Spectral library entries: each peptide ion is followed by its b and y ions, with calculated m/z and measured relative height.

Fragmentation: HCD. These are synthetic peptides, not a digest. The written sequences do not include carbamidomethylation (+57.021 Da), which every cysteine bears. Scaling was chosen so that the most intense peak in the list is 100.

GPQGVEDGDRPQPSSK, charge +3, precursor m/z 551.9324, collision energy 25
155.08 <11> [b2]  283.14 <6> [b3]  340.16 <3> [b4]  400.22 <2> [y7^2+]  418.23 <2> [y4]  439.23 <4> [b5]  486.25 <10> [y9^2+]  543.76 <8> [y10^2+]
608.28 <28> [y11^2+]  657.82 <13> [y12^2+]  683.30 <1> [b7]  686.33 <100> [y13^2+]  750.36 <30> [y14^2+]

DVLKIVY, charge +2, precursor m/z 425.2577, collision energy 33
182.08 <100> [y1]  215.10 <46> [b2]  281.15 <16> [y2]  328.19 <22> [b3]  394.23 <4> [y3]  456.28 <14> [b4]  522.33 <20> [y4]  569.37 <41> [b5]
635.41 <29> [y5]  668.43 <12> [b6]

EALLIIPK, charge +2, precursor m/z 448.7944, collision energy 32
147.11 <9> [y1]  201.09 <10> [b2]  244.17 <100> [y2]  314.17 <4> [b3]  357.25 <28> [y3]  427.26 <2> [b4]  470.33 <17> [y4]  583.42 <16> [y5]
696.50 <6> [y6]  767.54 <1> [y7]

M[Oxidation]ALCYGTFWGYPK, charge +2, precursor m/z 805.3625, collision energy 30
147.11 <13> [y1]  219.08 <91> [b2]  244.17 <83> [y2]  332.16 <100> [b3]  407.23 <10> [y3]  464.25 <37> [y4]  492.19 <10> [b4]  650.33 <29> [y5]
655.26 <3> [b5]  797.40 <17> [y6]  898.45 <15> [y7]  955.47 <65> [y8]  1118.53 <66> [y9]  1278.56 <73> [y10]  1391.65 <27> [y11]

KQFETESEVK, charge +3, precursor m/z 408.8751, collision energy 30
147.11 <71> [y1]  246.18 <72> [y2]  257.16 <12> [b2]  375.22 <11> [y3]  404.23 <38> [b3]  462.26 <100> [y4]  533.27 <29> [b4]  591.30 <41> [y5]
634.32 <12> [b5]  692.35 <22> [y6]

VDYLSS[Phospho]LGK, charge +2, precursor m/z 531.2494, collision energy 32
147.11 <92> [y1]  204.13 <25> [y2]  215.10 <100> [b2]  317.22 <29> [y3]  378.17 <45> [b3]  571.25 <24> [y5]  684.33 <56> [y6]  847.40 <94> [y7]
962.42 <54> [y8]

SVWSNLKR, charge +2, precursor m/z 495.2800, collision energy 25
175.12 <6> [y1]  187.11 <18> [b2]  303.21 <2> [y2]  309.19 <1> [y5^2+]  373.19 <4> [b3]  402.23 <100> [y6^2+]  416.30 <3> [y3]  451.76 <6> [y7^2+]
460.22 <1> [b4]  530.34 <7> [y4]  617.37 <30> [y5]  687.35 <2> [b6]  803.45 <73> [y6]